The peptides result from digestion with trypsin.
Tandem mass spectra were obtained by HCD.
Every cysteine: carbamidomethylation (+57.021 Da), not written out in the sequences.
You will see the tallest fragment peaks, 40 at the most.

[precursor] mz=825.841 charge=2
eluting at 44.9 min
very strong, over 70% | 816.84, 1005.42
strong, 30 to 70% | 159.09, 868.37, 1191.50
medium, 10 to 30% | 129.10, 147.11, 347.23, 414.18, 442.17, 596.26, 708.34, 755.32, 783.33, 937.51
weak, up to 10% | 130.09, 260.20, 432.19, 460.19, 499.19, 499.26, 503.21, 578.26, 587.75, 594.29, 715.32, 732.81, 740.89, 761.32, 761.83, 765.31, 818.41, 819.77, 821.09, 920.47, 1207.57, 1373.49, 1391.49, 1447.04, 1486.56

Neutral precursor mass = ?
M = (m/z − 1.00728) × 2 = 1649.667 Da.

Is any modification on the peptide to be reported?
Negative.

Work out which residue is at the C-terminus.
Lysine, symbol K.

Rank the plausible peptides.
* EGSWWHCNSCSLK: 99%

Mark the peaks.
129.10 -> y1-H2O; 130.09 -> y1-NH3; 147.11 -> y1; 159.09 -> Imm-W; 260.20 -> y2; 347.23 -> y3; 432.19 -> a4; 442.17 -> b4-H2O; 460.19 -> b4; 503.21 -> y8^2+; 587.75 -> y9-NH3^2+; 594.29 -> y5; 596.26 -> y9^2+; 708.34 -> y6; 732.81 -> y11^2+; 755.32 -> a6; 761.32 -> y12^2+; 765.31 -> b6-H2O; 783.33 -> b6; 816.84 -> parent-H2O^2+; 868.37 -> y7; 1005.42 -> y8; 1191.50 -> y9; 1373.49 -> b11-H2O; 1391.49 -> b11; 1486.56 -> b12-H2O

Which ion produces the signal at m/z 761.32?
m/z 761.32: y12^2+, the last 12 residues (GSWWHCNSCSLK), charge 2+.

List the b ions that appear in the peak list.
b4, b6 and b11.

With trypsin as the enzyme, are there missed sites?
Missed sites: 0.